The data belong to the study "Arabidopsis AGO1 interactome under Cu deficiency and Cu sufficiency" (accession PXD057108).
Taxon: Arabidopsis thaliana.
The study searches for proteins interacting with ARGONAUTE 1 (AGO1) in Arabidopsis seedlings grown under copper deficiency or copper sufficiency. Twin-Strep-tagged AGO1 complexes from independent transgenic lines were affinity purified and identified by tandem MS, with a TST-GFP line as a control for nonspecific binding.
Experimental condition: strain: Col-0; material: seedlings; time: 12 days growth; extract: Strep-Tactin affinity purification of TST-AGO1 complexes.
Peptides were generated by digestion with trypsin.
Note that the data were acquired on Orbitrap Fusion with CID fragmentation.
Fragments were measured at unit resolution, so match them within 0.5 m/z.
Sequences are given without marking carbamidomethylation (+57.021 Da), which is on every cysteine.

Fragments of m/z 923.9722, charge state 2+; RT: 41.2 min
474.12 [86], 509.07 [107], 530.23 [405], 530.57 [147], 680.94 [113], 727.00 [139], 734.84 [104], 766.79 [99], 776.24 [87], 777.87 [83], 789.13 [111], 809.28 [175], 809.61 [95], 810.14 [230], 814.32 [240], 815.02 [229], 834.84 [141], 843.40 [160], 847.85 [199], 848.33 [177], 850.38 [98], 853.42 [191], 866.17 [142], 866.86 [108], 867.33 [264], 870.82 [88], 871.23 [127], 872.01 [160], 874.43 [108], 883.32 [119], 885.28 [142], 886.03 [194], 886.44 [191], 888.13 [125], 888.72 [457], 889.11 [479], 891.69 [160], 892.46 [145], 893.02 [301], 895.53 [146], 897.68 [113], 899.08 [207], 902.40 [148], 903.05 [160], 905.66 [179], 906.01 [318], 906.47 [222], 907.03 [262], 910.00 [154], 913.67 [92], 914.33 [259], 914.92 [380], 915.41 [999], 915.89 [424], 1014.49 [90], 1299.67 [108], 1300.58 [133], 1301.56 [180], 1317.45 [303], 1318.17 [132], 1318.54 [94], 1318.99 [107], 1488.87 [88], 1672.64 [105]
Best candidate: QNVRFPQQGFDAGVQR
Certainty: 60%
Measured neutral mass: 1845.930 Da
Labelled peaks:
530.23,y5
853.42,b7-NH3
914.92,parent-H2O^2
915.89,parent-NH3^2
1299.67,b11-H2O
1300.58,b11-NH3
1317.45,b11
1672.64,b15